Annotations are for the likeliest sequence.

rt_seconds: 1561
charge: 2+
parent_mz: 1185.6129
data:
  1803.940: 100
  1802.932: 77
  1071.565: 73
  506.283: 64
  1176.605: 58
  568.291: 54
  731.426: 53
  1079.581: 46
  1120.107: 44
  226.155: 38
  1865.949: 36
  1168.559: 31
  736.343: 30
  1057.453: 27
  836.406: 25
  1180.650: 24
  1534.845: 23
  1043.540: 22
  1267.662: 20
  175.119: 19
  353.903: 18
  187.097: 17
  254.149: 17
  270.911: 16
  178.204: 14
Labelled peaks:
- 175.119: y1 +R
- 506.283: y4 +PPH
- 731.426: y6 +PK
- 1079.581: y10
- 1180.650: y11 +T
- 1267.662: y12 +S
- 1534.845: y15 +PGL
- 1802.932: y19
- 1071.565: y23(2+)
- 1120.107: y24(2+) +P
- 568.291: b6
- 836.406: b10
- 1176.605: precursor-18(2+)
- 226.155: PK internal
- 1803.940: y19 iso1
Leading candidate: MPGGPKPGGGPGLSTPGGHPKPPHR - 90%
Elemental formula: C104H164N34O28S
Calculated monoisotopic mass: 2369.2175 Da
Mass error: -2.6 ppm
Cleavages seen: 10 of 24
Organism: Homo sapiens
Measured neutral mass: 2369.211 Da

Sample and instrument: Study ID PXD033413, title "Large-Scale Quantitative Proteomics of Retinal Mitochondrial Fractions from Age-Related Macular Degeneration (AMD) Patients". Organism(s): Homo sapiens. Recorded for this sample: material: retinal pigment epithelium, organelle-enriched fraction; clinical group: no AMD (Minnesota Grading System stage 1). Digestion protease: trypsin. Analysis was carried out on Orbitrap Fusion Lumos.